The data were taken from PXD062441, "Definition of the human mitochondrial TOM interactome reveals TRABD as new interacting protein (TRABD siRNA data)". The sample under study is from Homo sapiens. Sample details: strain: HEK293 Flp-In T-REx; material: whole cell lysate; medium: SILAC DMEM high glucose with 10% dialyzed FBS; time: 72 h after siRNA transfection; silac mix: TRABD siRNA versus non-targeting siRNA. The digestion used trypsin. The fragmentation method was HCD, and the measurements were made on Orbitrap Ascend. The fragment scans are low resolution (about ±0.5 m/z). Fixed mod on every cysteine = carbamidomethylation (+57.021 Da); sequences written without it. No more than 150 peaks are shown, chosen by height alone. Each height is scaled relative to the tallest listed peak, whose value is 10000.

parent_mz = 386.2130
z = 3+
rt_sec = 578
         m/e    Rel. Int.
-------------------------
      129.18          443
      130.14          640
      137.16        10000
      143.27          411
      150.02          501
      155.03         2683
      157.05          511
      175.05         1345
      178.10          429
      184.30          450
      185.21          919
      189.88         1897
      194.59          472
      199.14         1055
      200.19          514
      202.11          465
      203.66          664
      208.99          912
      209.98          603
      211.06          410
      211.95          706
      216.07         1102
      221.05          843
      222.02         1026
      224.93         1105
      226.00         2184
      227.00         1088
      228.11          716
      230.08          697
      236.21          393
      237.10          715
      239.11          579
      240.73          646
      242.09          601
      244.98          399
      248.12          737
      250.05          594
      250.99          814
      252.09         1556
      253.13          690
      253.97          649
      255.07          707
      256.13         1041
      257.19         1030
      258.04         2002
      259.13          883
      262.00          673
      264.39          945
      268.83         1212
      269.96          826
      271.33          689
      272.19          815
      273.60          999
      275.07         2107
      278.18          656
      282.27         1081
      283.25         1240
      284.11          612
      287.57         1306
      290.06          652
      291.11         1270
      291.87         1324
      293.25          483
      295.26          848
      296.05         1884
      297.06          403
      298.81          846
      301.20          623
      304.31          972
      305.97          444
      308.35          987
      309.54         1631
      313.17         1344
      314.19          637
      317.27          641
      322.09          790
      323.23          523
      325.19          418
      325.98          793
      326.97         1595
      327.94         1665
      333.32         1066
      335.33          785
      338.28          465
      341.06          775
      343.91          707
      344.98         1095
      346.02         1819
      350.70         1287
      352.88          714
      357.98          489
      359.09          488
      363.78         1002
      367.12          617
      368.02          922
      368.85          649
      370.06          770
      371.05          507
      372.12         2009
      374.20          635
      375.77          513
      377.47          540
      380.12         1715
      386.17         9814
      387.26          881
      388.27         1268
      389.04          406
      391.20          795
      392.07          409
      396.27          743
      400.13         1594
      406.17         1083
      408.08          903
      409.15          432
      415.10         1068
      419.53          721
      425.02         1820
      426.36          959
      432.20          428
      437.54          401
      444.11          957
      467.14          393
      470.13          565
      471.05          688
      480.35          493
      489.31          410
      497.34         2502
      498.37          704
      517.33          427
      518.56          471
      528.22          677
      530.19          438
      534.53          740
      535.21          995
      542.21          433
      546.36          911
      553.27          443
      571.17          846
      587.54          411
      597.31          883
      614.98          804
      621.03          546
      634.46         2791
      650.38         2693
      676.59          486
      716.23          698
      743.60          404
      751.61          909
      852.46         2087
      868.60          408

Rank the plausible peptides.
{"K[+8.0142]APTTDEDK[+8.0142]K[+8.0142]": 0.98}

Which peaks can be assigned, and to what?
y1 at 155.03; y2 at 291.11; y4 at 535.21; y5 at 650.38; y7 at 852.46; y1-H2O at 137.16; b4-H2O or y3-H2O at 388.27; y3 or b4 at 406.17

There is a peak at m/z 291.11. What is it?
At m/z 291.11 the ion is y2, which denotes the last 2 residues (KK), charge 1+.

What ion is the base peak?
m/z 137.16 corresponds to y1-H2O, i.e. the last residue (K), charge 1+ after loss of water.

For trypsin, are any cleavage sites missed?
None present.

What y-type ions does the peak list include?
y1, y2, y4, y5 and y7.